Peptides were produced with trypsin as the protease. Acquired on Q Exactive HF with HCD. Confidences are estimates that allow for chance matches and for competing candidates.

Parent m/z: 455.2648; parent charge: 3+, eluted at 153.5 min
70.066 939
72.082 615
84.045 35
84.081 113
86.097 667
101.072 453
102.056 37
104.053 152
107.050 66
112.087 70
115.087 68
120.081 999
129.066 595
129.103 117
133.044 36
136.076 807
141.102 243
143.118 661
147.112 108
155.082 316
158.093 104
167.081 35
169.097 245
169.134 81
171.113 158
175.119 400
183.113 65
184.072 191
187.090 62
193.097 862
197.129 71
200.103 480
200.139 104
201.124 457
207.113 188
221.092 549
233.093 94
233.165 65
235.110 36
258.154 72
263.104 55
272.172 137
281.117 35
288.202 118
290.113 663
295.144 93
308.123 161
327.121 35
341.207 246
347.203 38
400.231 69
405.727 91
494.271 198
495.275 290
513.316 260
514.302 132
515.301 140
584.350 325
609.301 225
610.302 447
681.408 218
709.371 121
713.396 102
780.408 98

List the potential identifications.
RVQGLPEALQPR - 99%

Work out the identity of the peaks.
imm(P) 70.066
imm(V) 72.082
imm(E-H2O) 84.045
imm(L/I) 86.097
imm(Q) 101.072
imm(E) 102.056
imm(R-NH3) 112.087
b2-NH3++ 120.081
y1-NH3+ 158.093
y1+ 175.119
y2+ 272.172
y3+ 400.231
y7++ 405.727
y4+ 513.316
y5+ 584.350
y6+ 713.396

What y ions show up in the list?
y1, y2, y3, y4, y5, y6 and y7.

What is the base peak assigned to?
What appears at m/z 120.081 is b2-NH3++, namely the first 2 residues (RV), charge 2+ after loss of ammonia.

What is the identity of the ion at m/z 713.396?
The peak at m/z 713.396 is the ion y6+, which here means the last 6 residues (EALQPR), charge 1+.

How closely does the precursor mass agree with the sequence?
Calculated m/z: 455.2650; error: -0.4 ppm.